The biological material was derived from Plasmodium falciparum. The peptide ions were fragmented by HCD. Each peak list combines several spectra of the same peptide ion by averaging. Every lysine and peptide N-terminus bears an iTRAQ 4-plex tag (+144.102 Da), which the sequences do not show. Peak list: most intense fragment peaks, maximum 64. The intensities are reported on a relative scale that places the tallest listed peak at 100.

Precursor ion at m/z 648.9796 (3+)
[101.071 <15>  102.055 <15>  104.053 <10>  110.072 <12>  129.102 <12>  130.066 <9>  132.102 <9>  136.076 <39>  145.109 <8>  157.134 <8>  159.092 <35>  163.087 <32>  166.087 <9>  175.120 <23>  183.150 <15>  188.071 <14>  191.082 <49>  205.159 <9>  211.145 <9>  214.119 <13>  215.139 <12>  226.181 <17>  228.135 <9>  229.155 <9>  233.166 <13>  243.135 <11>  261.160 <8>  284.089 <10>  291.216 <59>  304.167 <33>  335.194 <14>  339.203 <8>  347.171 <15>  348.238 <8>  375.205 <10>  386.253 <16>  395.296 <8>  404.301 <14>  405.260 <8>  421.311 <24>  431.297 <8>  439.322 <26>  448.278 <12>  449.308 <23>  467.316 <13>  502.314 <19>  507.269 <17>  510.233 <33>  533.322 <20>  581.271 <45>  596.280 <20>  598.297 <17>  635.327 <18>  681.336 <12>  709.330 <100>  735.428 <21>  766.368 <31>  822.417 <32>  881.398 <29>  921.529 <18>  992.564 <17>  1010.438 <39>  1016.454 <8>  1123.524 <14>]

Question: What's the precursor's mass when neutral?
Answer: (m/z − 1.00728) × 3 = 1943.917 Da.

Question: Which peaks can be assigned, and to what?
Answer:
y1+ +R: 175.120
y4+ +NAF: 507.269
y5+ +Q: 635.327
y6+ +M: 766.368
y7+ +D: 881.398
y8+ +E: 1010.438
y9+ +L: 1123.524
b2+ +SD: 347.171
b3+ +Y: 510.233
b4+ +A: 581.271
b5+ +Q: 709.330
b6+ +L: 822.417
a5+: 681.336
imm. Q: 101.071
imm. E: 102.055
imm. M: 104.053
imm. Y: 136.076
intact tag: 145.109

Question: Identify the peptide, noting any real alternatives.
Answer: SDYAQLLEDMQNAFR, 99%

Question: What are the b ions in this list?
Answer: b2, b3, b4, b5 and b6.

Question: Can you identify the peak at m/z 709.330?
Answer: At m/z 709.330 the ion is b5+, which denotes the first 5 residues (SDYAQ), charge 1+.